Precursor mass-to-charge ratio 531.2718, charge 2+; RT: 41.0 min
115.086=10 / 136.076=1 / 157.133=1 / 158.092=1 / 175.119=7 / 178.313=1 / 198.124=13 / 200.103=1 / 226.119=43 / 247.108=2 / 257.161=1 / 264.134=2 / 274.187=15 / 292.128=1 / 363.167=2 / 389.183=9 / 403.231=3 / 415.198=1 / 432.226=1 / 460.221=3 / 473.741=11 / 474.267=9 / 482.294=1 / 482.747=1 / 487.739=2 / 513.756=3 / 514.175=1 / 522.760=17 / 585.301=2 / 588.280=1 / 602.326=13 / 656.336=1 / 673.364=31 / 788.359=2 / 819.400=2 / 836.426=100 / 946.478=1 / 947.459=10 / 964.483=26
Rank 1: PQYAQAEVR
P(correct): 99%
Molecular formula: C46H72N14O15
Cleavages seen: 8 of 8
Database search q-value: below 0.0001
Specificity: one end was not made by the enzyme
Stretches of unproven order: none
What each peak is: 175.12 is y1 +R, 274.19 is y2 +V, 403.23 is y3 +E, 474.27 is y4 +A, 602.33 is y5 +Q, 673.36 is y6 +A, 836.43 is y7 +Y, 964.48 is y8 +Q, 482.75 is y8 2+, 226.12 is b2 +PQ, 389.18 is b3 +Y, 460.22 is b4 +A, 588.28 is b5 +Q, 788.36 is b7 +AE, 158.09 is y1-NH3, 257.16 is y2-NH3, 585.30 is y5-NH3, 656.34 is y6-NH3, 819.40 is y7-NH3, 946.48 is y8-H2O, 947.46 is y8-NH3, 473.74 is y8-H2O 2+, 198.12 is a2, 432.23 is a4, 522.76 is p-NH3 2+, 200.10 is internal-AQ, 264.13 is internal-QY-CO, 292.13 is internal-QY, 363.17 is internal-QYA, 136.08 is immonium Y

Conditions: Species listed for the study: Yarrowia lipolytica and Rhodotorula toruloides. Digestion of the proteins employed trypsin. Fragmentation used: HCD.